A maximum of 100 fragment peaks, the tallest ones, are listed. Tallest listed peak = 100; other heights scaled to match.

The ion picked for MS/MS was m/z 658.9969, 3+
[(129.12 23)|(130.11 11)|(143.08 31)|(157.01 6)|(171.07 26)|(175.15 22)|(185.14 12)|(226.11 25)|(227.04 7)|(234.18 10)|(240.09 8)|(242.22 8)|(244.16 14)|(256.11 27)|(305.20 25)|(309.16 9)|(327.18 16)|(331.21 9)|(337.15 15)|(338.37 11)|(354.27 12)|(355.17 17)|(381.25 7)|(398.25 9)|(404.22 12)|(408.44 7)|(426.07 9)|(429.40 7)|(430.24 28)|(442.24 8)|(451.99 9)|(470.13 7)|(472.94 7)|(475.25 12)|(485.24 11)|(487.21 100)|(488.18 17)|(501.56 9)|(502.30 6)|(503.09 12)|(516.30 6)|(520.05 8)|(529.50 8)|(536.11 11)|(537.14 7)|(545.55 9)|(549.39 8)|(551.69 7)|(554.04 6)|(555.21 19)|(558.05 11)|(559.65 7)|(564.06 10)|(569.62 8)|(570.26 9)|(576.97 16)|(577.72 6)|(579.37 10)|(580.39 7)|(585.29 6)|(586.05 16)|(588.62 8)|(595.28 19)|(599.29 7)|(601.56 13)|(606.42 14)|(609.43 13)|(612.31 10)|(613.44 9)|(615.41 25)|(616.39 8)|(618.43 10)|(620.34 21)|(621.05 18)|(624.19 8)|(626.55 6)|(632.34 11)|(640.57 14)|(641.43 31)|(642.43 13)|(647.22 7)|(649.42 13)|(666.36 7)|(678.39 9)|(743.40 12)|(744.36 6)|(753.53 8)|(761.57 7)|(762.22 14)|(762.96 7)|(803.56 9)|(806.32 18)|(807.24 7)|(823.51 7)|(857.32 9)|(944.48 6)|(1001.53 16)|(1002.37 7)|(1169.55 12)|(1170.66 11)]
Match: AVTT[+79.9663]PKQPAGSNQKPQSR (fairly confident); else AVT[+79.9663]TPKQPAGSNQKPQSR (doubtful)
The doubt is over which residue is modified.
Elemental formula: C79H136N27O30P
Calculated monoisotopic mass: 1973.9684 Da
Bonds covered: 11 of 17
Residues whose order the peaks leave open: A1-V2, T3-T4, P5-K6, P8-A9, P15-S17
Peaks accounted for (best match): 175.15 y1 | 487.21 y4 | 615.41 y5 | 743.40 y6 | 429.40 y7²⁺ | 944.48 y8 | 1001.53 y9 | 501.56 y9²⁺ | 1169.55 y11 | 585.29 y11²⁺ | 649.42 y12²⁺ | 762.22 y14²⁺ | 171.07 b2 | 678.39 b6 | 806.32 b7 | 516.30 b10²⁺ | 157.01 y1-H2O | 803.56 y15-H3PO4²⁺ | 355.17 b4-H3PO4 | 143.08 a2 | 857.32 b16²⁺ or y7 | 488.18 y4+i | 616.39 y5+i | 807.24 b7+i | 1002.37 y9+i

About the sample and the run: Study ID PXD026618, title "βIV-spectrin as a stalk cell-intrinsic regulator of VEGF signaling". Source organism: Mus musculus. Experimental condition: material: endothelial cells. Instrument = Orbitrap Fusion Lumos. Fragment tolerance: 0.5 m/z.